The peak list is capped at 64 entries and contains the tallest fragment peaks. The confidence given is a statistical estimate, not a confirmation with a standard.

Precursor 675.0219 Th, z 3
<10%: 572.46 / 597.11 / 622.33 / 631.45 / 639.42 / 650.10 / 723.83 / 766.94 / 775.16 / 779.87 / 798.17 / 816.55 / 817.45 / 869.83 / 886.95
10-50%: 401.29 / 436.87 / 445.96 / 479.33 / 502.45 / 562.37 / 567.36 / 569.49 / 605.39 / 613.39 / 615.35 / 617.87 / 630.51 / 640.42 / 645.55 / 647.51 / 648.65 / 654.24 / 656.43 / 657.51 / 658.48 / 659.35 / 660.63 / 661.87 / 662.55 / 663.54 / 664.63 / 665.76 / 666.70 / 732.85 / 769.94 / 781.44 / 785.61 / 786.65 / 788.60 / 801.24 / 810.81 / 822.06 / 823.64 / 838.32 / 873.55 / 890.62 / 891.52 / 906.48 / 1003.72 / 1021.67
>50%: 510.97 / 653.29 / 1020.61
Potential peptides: {"(carb)-YKVLNASAIPEGQFIDSK": "less likely", "YK(carb)VLNASAIPEGQFIDSK": "less likely"}
The site of the modification is ambiguous.
Peak identities (first sequence): 510.97 [y9^2], 1020.61 [y9], 890.62 [b8], 502.45 [b9^2], 1021.67 [y9+i], 1003.72 [b9], 838.32 [b15^2], 891.52 [b8+i], 567.36 [y10^2], 445.96 [b8^2], 781.44 [b14^2]

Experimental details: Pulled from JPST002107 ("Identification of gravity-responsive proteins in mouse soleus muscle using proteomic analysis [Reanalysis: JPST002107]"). Sample organism: Mus musculus. Peptides were generated by digestion with trypsin. Spectra from LTQ Orbitrap Elite, fragmentation method CID. Fragments were measured at unit resolution, so match them within 0.5 m/z.